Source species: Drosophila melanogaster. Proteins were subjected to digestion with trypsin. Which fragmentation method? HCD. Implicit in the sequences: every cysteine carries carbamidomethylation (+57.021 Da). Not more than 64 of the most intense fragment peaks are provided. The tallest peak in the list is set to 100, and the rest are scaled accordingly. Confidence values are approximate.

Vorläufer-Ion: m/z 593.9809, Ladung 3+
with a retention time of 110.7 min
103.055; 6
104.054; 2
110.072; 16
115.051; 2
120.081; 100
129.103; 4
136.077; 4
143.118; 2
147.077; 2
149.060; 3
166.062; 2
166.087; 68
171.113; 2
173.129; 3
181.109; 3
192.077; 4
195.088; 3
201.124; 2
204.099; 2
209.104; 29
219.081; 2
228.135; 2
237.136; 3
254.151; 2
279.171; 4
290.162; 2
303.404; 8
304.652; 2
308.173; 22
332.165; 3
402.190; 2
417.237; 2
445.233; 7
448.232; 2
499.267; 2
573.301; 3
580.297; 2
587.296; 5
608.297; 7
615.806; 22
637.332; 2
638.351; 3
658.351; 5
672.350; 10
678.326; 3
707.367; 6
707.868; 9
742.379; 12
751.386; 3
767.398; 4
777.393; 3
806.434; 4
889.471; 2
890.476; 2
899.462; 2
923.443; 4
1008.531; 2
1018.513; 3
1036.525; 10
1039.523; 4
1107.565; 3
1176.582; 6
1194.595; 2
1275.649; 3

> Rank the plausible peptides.
AHVHYVVTEHGIASLF
Reliability: 99%

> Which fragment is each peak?
110.07 → immonium H
120.08 → immonium F
136.08 → immonium Y
143.12 → int GI-CO
166.09 → y1
171.11 → int GI
173.13 → int VT-CO
181.11 → a2
195.09 → int HG
201.12 → int VT
209.10 → b2
237.14 → int HV
279.17 → y2
290.16 → b3-H2O
304.65 → b5²⁺
308.17 → b3
417.24 → a4
445.23 → b4
499.27 → int VHYV
587.30 → b10²⁺
608.30 → b5
615.81 → b11²⁺
672.35 → b12²⁺
707.37 → b6
707.87 → b13²⁺
742.38 → b14-H2O²⁺
751.39 → b14²⁺
806.43 → b7
889.47 → b8-H2O
890.48 → b8-H2O M+1
1008.53 → a9
1018.51 → b9-H2O
1036.53 → b9

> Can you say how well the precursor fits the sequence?
Since the calculated m/z is 593.9774, the error works out to +5.9 ppm.